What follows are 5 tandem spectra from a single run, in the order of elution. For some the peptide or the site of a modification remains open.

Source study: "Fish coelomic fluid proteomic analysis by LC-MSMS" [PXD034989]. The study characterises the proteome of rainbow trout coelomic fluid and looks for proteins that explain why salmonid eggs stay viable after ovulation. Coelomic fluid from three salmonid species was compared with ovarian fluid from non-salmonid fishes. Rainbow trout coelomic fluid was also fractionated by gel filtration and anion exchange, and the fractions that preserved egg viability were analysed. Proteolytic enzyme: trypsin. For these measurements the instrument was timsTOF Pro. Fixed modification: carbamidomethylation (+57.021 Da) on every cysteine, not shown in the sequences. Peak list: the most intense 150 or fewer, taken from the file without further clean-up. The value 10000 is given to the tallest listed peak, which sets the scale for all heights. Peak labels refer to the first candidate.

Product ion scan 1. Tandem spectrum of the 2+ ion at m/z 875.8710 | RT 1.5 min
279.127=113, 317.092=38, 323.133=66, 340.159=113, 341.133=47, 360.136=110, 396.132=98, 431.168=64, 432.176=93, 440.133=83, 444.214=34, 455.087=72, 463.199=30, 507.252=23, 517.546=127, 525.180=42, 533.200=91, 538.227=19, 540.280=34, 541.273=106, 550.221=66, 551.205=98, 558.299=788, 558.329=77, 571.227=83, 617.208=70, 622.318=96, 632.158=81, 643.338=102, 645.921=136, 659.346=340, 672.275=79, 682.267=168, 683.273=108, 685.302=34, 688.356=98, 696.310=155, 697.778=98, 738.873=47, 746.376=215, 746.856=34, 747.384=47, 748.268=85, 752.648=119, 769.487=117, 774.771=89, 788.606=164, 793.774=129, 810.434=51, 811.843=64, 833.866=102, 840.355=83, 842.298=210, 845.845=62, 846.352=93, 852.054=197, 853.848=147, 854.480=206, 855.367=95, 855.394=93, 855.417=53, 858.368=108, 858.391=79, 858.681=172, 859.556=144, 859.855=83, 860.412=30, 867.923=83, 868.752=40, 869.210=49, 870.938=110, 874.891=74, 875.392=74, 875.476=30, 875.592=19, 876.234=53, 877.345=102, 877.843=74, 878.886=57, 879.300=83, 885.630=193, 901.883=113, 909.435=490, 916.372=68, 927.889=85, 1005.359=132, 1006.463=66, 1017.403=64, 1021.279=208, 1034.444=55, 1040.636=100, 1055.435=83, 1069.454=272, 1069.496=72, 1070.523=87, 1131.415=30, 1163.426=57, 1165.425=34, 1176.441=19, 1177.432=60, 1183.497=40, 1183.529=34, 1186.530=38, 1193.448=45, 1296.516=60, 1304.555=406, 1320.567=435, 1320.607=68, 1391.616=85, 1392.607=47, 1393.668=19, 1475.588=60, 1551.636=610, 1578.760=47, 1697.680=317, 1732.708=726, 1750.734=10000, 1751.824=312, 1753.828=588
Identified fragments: 360.136 b3, 431.168 b4, 444.214 y4-NH3, 540.280 y5-H2O, 541.273 y5-NH3, 550.221 b5-H2O, 551.205 b5-NH3, 558.299 y5, 659.346 y6, 682.267 b6, 683.273 b6 13C, 696.310 y12(2+), 746.376 y7, 747.384 y7 13C, 840.355 y14(2+), 842.298 b7, 909.435 y8, 1005.359 b8, 1069.454 y9, 1183.497 y10, 1193.448 b10, 1320.567 y11, 1391.616 y12, 1475.588 b13, 1551.636 y13, 1750.734 parent
Possible sequences:
1. AQCAHNCYSTPQGTR (confident)
Calculated monoisotopic mass: 1749.7311 Da | Bonds covered: 11 of 14 | Stretches of unproven order: P11-G13, T14-R15

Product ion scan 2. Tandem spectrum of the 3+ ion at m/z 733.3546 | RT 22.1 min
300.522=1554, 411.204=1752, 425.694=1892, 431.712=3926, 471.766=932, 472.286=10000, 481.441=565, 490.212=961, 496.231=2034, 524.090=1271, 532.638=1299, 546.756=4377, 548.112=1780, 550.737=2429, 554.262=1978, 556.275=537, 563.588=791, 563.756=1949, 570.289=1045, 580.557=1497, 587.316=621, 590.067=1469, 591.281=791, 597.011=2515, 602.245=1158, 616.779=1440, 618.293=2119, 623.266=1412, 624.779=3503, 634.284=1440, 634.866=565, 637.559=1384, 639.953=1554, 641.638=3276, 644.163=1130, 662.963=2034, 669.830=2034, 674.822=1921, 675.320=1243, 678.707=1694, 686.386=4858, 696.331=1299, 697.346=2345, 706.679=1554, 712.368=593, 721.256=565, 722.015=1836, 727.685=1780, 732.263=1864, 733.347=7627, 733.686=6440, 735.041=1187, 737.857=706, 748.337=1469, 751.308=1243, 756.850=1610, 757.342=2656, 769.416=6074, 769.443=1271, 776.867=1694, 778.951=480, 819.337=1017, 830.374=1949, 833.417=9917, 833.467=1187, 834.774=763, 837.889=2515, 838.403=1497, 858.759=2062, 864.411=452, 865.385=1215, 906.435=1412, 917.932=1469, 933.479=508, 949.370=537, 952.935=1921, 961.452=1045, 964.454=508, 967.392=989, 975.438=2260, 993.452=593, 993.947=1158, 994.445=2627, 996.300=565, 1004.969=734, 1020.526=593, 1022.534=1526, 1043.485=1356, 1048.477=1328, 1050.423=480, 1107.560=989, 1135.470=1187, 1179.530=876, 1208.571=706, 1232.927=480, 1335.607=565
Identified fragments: 431.712 b8(2+), 472.286 y4, 496.231 b9(2+), 546.756 b10(2+), 570.289 y5-NH3, 587.316 y5, 624.779 b12-H2O(2+), 686.386 y6, 727.685 parent-NH3(3+), 748.337 b14-NH3(2+), 756.850 b14(2+), 769.416 y7-CH4SO, 833.417 y7, 837.889 y15(2+), 952.935 b18-H2O(2+), 961.452 y18-CH4SO(2+), 993.452 y18(2+), 993.947 y18(2+) 13C, 994.445 y18(2+) 13C2, 1179.530 b11
Possible sequences:
1. LVSSHSNHETSSVM[Oxidation]VDPVTR (confident)
Calculated monoisotopic mass: 2197.0433 Da | Bonds covered: 10 of 19 | Stretches of unproven order: L1-V2, S3-H5, S6-H8, S12-V13, P17-R20

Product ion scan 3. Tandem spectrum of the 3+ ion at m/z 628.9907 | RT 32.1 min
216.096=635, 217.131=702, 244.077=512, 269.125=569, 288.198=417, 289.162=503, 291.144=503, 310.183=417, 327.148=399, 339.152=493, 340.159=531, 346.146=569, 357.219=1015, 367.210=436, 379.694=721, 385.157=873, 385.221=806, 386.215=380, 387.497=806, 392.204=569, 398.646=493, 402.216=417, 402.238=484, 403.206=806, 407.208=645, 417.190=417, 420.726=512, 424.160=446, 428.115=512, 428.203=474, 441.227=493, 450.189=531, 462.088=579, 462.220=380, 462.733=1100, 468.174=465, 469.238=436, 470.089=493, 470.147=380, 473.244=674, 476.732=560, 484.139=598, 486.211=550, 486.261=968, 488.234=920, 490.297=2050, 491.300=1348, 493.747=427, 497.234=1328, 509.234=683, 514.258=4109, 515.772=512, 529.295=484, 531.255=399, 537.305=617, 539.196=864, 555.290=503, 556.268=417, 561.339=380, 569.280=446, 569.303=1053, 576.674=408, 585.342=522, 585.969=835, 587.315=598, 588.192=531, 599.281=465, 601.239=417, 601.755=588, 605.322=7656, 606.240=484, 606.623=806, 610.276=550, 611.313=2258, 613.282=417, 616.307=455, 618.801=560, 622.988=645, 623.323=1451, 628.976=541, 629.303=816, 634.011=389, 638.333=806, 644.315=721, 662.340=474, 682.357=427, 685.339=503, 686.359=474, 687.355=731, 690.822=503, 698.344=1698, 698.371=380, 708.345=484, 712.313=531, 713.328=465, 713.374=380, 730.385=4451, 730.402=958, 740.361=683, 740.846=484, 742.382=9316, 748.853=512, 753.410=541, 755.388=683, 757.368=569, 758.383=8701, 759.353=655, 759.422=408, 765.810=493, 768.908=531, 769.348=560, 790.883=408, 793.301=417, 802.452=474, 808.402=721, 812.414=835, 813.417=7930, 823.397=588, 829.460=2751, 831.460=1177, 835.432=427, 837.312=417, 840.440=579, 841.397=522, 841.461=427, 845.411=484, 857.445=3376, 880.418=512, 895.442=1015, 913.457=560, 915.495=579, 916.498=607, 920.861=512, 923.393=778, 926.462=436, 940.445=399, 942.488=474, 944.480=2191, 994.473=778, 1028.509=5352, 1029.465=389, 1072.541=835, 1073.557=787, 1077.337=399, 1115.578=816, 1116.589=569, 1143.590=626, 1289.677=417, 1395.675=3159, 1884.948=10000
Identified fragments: 216.096 internal-SQ, 269.125 b2-NH3, 288.198 y2, 357.219 a3, 367.210 b3-H2O, 379.694 b6(2+), 385.221 b3, 407.208 y7(2+), 462.733 y8-NH3(2+), 490.297 y4, 491.300 y4 13C, 497.234 b4-NH3, 514.258 b4, 555.290 y10-H2O(2+), 587.315 y5-H2O, 605.322 y5, 611.313 b5, 622.988 parent-H2O(3+), 623.323 parent-NH3(3+), 686.359 y12(2+), 698.344 b12(2+), 730.385 a6, 740.361 b6-H2O, 742.382 y6, 748.853 b13(2+), 758.383 b6, 813.417 y7, 829.460 a7, 857.445 b7, 926.462 b8-H2O, 944.480 b8, 1028.509 y9, 1072.541 b9, 1115.578 a10, 1116.589 a10 13C, 1143.590 b10, 1395.675 b12, 1884.948 parent
Possible sequences:
1. ERVEPFVSQAHDTTIR (confident)
Calculated monoisotopic mass: 1883.9490 Da | Bonds covered: 12 of 15 | Source protein: Apolipoprotein Eb (apoeb, A0A1S3N6Y0) | Stretches of unproven order: E1-V3, I15-R16

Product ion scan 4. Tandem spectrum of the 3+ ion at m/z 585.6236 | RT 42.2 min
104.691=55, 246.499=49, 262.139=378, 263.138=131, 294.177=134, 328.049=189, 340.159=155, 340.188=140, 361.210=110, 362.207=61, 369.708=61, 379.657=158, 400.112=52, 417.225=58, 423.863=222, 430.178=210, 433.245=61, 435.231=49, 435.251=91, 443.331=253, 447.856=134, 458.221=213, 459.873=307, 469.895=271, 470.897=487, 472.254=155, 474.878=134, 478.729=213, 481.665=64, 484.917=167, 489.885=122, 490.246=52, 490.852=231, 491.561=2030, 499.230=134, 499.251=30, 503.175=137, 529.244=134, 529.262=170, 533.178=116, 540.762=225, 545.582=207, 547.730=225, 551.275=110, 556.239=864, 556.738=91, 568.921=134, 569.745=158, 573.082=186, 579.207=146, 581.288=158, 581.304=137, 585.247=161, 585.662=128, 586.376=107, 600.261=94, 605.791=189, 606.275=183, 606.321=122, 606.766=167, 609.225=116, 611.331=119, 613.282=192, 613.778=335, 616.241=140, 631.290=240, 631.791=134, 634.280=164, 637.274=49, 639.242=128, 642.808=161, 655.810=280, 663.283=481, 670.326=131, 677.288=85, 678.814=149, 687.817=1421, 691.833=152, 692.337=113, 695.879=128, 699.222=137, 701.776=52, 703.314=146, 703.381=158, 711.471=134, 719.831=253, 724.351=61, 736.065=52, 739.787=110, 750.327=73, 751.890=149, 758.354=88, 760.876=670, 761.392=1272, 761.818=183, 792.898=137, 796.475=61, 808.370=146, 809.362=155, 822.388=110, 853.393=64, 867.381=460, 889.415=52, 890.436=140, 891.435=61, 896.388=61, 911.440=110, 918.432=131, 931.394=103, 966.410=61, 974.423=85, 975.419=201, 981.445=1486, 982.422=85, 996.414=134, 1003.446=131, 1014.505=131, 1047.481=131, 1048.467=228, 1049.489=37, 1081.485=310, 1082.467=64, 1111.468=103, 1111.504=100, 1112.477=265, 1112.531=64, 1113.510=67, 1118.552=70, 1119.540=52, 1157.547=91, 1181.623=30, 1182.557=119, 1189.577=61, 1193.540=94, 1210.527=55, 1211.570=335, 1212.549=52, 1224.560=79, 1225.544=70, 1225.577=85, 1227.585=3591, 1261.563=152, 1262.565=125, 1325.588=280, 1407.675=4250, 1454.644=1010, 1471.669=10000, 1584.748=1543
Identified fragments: 262.139 y2, 361.210 y3, 490.246 y4, 605.791 y10-NH3(2+), 655.810 y11-CH4SO(2+), 678.814 y11-H2O(2+), 687.817 y11(2+), 974.423 y8, 1112.531 y9-H2O, 1113.510 y9-NH3, 1118.552 b10-H2O, 1119.540 b10-NH3, 1227.585 y10, 1407.675 y12-CH4SO, 1454.644 y12-NH3, 1471.669 y12, 1584.748 y13
Possible sequences:
1. GLLPM[Oxidation]PRPEEEEVDK (leaning)

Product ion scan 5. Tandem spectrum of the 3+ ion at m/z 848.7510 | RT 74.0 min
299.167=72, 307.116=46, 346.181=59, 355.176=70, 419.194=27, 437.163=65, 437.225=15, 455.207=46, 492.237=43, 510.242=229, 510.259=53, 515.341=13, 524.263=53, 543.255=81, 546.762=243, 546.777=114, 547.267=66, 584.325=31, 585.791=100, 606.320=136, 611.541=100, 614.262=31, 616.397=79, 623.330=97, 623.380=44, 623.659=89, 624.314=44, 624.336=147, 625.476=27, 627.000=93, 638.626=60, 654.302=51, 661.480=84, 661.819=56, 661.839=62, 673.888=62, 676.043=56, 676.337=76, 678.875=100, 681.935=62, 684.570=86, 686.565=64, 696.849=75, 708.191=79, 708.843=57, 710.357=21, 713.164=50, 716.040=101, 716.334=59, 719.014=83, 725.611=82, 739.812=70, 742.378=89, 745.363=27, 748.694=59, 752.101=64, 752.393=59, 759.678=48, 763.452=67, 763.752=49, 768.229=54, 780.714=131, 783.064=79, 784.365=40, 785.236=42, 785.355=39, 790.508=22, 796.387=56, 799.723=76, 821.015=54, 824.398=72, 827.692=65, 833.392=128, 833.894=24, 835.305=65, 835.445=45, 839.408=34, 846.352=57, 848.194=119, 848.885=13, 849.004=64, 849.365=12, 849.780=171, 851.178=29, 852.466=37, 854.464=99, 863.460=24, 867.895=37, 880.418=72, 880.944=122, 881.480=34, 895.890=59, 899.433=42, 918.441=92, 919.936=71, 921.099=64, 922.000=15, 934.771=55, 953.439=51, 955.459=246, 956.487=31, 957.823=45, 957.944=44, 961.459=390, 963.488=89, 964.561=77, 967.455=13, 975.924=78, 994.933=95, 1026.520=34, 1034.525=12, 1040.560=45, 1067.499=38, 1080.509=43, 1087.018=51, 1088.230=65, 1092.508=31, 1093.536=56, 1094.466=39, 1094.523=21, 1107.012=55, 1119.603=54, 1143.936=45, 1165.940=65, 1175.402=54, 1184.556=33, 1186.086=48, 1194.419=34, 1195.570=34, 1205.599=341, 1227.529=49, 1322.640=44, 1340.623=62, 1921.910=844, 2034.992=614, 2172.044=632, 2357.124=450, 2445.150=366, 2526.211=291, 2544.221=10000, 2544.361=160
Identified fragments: 346.181 y3, 355.176 b3-H2O, 437.225 internal-WHL, 492.237 b4-H2O, 510.242 b4, 524.263 internal-SWHL, 546.762 y9(2+), 547.267 y9(2+) 13C, 623.330 b5, 710.357 b6, 785.355 y6, 880.418 y7-H2O, 955.459 y8, 961.459 y18(2+), 1092.508 y9, 1205.599 y10, 1921.910 y18, 2034.992 y19, 2172.044 y20, 2445.150 y22, 2544.221 parent
Possible sequences:
1. VSWHLSGLGSEADIHGLYFEGNR (fairly confident)
Calculated monoisotopic mass: 2543.2193 Da | Bonds covered: 10 of 22 | Stretches of unproven order: S2-W3, G7-D13, G16-L17, Y18-E20, G21-R23